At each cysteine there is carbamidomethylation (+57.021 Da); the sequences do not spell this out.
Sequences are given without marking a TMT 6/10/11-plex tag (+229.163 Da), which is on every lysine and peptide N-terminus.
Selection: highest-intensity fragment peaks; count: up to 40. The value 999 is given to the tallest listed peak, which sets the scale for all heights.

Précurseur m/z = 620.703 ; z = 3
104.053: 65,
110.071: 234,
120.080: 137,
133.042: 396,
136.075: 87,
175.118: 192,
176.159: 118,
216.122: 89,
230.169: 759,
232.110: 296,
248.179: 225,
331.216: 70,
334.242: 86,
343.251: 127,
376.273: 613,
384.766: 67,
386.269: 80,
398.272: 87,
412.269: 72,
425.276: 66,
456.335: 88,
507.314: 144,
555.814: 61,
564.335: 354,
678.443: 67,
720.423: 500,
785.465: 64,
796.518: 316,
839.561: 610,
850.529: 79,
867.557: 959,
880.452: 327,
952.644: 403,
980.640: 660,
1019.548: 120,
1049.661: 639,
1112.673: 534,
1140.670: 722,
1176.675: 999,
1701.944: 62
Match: RPLVTAICVGGMK
Confidence: 99%
Calculated monoisotopic mass: 1859.0891 Da | Bond coverage: 8 of 12 | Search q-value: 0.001 | Neutral mass: 1859.087 Da | Stretches of unproven order: P2-T5, V9-G10
Peak annotations:
376.273 → y1
507.314 → y2
564.335 → y3
720.423 → y5
880.452 → y6
386.269 → b1
796.518 → b5
867.557 → b6
980.640 → b7
1140.670 → b8
678.443 → b4-NH3
850.529 → b6-NH3
425.276 → b6-H2O^2
839.561 → a6
952.644 → a7
1112.673 → a8
104.053 → immonium M
133.042 → immonium C(cam)
230.169 → intact tag

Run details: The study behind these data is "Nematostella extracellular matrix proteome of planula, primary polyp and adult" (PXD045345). The sample was prepared from Nematostella vectensis. Sample conditions: material: decellularized mesoglea (extracellular matrix). The digestion used trypsin. Analysis was carried out on Q Exactive.